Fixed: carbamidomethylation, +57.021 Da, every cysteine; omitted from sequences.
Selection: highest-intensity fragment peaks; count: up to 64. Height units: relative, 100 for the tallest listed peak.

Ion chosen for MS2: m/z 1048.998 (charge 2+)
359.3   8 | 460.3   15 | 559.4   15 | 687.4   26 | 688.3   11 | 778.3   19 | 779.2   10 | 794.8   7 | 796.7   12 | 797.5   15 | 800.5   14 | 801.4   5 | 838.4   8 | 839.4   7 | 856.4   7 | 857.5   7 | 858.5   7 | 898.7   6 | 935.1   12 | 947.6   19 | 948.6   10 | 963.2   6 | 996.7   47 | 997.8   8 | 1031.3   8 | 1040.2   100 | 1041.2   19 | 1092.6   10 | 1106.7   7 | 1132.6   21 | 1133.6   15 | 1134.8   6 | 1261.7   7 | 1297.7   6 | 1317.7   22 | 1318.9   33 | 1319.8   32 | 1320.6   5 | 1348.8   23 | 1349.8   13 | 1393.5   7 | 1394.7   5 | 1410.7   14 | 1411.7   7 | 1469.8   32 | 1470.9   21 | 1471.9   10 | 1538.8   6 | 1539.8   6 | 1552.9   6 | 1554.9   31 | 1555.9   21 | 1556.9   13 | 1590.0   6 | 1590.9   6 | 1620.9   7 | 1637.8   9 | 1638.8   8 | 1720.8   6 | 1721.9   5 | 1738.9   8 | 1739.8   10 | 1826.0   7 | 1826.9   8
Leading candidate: TAEENGFSEGQFIQVTSPR (0.99)
PTMs: none; Monoisotopic mass: 2095.9811 Da; Intensity explained: 48%; Cleavages seen: 13 of 18
Ion assignments: 359.3 -> y3 +SPR; 460.3 -> y4 +T; 559.4 -> y5 +V; 687.4 -> y6 +Q; 800.5 -> y7 +I; 947.6 -> y8 +F; 1132.6 -> y10 +GQ; 1261.7 -> y11 +E; 1348.8 -> y12 +S; 1552.9 -> y14 +GF; 898.7 -> y16^2 +EN; 963.2 -> y17^2 +E; 1297.7 -> b12; 1410.7 -> b13 +I; 1538.8 -> b14 +Q; 1637.8 -> b15 +V; 1738.9 -> b16 +T; 1826.0 -> b17 +S; 1393.5 -> b13-NH3; 1720.8 -> b16-H2O; 1040.2 -> precursor-H2O^2; 688.3 -> y6 isotope; 801.4 -> y7 isotope; 948.6 -> y8 isotope; 1133.6 -> y10 isotope; 1349.8 -> y12 isotope; 1394.7 -> b13-NH3 isotope; 1411.7 -> b13 isotope; 1539.8 -> b14 isotope; 1638.8 -> b15 isotope; 1739.8 -> b16 isotope; 1826.9 -> b17 isotope

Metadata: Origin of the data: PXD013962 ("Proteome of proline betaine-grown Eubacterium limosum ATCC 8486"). Organism(s): Eubacterium limosum. The sample: strain: ATCC 8486; material: cells; medium: defined medium with 50 mM proline betaine; treatment: growth substrate proline betaine. The peptides come from proteins digested with trypsin. The measurements were made on Orbitrap Fusion. Fragment tolerance: 0.5 m/z.